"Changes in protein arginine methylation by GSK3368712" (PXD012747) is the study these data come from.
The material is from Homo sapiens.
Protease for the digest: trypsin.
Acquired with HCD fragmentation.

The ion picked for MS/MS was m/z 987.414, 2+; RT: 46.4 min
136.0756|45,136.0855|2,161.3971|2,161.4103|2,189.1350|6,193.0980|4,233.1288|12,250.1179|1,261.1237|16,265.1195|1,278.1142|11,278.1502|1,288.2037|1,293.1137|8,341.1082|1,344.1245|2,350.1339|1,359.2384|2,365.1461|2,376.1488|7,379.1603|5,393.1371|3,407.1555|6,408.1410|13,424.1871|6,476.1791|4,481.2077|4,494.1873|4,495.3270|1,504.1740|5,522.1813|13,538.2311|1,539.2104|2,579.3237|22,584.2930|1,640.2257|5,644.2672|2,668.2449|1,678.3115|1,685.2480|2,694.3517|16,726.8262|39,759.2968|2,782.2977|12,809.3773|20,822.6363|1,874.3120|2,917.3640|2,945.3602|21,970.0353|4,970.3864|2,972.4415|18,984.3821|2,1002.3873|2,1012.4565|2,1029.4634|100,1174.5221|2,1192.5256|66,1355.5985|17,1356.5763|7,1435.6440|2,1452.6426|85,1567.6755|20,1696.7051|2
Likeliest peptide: GGYEDPYYGYDDGYAVR(me), 0.99
Modifications: methylation on R17 | Theoretical neutral mass: 1972.8115 Da | Matched intensity: 91% | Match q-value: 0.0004 | Protein: Heterogeneous nuclear ribonucleoprotein R (HNRNPR, O43390) | Order taken from the database: G1-Y3, G13-Y14
Peak labels: 136.08 -> imm. Y | 189.14 -> y(1)+ | 233.13 -> internal-PY-CO | 250.12 -> a(3)+ | 261.12 -> internal-PY | 265.12 -> internal-YE-CO | 278.11 -> b(3)+ | 288.20 -> y(2)+ | 293.11 -> internal-YE | 350.13 -> internal-GYE | 359.24 -> y(3)+ | 376.15 -> internal-DPY | 379.16 -> a(4)+ | 407.16 -> b(4)+ | 408.14 -> internal-YED | 424.19 -> internal-PYY | 481.21 -> internal-PYYG | 494.19 -> a(5)+ | 504.17 -> b(5)-H2O+ | 522.18 -> b(5)+ | 539.21 -> internal-DPYY | 579.32 -> y(5)+ | 644.27 -> internal-PYYGY | 694.35 -> y(6)+ | 726.83 -> y(12)++ | 759.30 -> internal-PYYGYD | 782.30 -> b(7)+ | 809.38 -> y(7)+ | 917.36 -> a(8)+ | 945.36 -> b(8)+ | 972.44 -> y(8)+ | 984.38 -> b(9)-H2O+ | 1002.39 -> b(9)+ | 1029.46 -> y(9)+ | 1174.52 -> y(10)-H2O+ | 1192.53 -> y(10)+ | 1355.60 -> y(11)+ | 1452.64 -> y(12)+ | 1567.68 -> y(13)+ | 1696.71 -> y(14)+